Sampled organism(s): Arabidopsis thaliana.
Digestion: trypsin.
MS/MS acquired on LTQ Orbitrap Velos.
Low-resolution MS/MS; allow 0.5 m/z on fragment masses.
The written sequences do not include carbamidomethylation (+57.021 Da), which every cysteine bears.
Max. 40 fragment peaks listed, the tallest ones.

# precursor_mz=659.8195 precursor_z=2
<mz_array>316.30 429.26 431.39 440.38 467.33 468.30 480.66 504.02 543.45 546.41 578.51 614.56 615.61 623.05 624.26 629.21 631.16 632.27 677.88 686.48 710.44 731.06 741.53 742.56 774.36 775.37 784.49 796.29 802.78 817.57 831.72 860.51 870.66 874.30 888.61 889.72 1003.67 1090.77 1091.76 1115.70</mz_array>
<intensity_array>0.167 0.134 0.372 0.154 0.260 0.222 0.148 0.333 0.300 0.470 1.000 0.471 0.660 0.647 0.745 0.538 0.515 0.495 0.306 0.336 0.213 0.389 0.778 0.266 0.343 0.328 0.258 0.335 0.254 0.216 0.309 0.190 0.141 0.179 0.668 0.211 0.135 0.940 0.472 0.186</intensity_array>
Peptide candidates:
#1 DLSDFYFNIGK	confident
Mods: none; Elemental formula: C62H87N13O19; Calculated mass: 1317.6241 Da; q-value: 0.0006
Fragment matches:
* 578.51 = y5+
* 1090.77 = y9+
* 741.53 = y6+ or b6+
* 888.61 = y7+
* 1091.76 = y9+ isotope
* 431.39 = b4+ or y4+
* 889.72 = y7+ isotope
* 1115.70 = b9+
* 316.30 = b3+
* 870.66 = b7-H2O+ or y7-H2O+
* 1003.67 = y8+